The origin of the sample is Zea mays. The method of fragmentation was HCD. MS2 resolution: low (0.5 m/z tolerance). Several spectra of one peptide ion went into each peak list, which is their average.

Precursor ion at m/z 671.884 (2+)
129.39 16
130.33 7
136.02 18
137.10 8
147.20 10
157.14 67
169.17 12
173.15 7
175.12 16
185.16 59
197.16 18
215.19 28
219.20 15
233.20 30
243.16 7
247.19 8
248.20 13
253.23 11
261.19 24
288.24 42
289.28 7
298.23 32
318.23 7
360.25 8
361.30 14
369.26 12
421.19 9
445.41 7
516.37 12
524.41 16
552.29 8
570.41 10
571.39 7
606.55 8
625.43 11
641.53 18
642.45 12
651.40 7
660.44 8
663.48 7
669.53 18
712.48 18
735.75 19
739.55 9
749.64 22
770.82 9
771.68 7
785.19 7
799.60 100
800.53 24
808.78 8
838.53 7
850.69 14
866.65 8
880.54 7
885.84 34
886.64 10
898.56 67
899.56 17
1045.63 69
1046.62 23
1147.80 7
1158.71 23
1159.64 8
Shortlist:
1. AIIFVSSTYLTK, 99%
Theoretical neutral mass: 1341.7544 Da
Share of listed intensity explained: 52%
Bonds covered: 10 of 11
Peak assignments:
129.39 16 unknown
130.33 7 unknown
136.02 18 Imm-Y
137.10 8 unknown
147.20 10 y1
157.14 67 a2
169.17 12 unknown
173.15 7 unknown
175.12 16 unknown
185.16 59 b2
197.16 18 unknown
215.19 28 unknown
219.20 15 unknown
233.20 30 unknown
243.16 7 unknown
247.19 8 unknown
248.20 13 y2
253.23 11 unknown
261.19 24 unknown
288.24 42 unknown
289.28 7 unknown
298.23 32 b3
318.23 7 unknown
360.25 8 unknown
361.30 14 y3
369.26 12 unknown
421.19 9 unknown
445.41 7 b4
516.37 12 a5
524.41 16 y4
552.29 8 unknown
570.41 10 unknown
571.39 7 unknown
606.55 8 unknown
625.43 11 y5
641.53 18 unknown
642.45 12 unknown
651.40 7 unknown
660.44 8 unknown
663.48 7 unknown
669.53 18 unknown
712.48 18 y6
735.75 19 unknown
739.55 9 unknown
749.64 22 unknown
770.82 9 unknown
771.68 7 unknown
785.19 7 unknown
799.60 100 y7
800.53 24 y7 iso1
808.78 8 unknown
838.53 7 unknown
850.69 14 unknown
866.65 8 unknown
880.54 7 y8-18
885.84 34 unknown
886.64 10 unknown
898.56 67 y8
899.56 17 y8 iso1
1045.63 69 y9
1046.62 23 y9 iso1
1147.80 7 unknown
1158.71 23 y10
1159.64 8 y10 iso1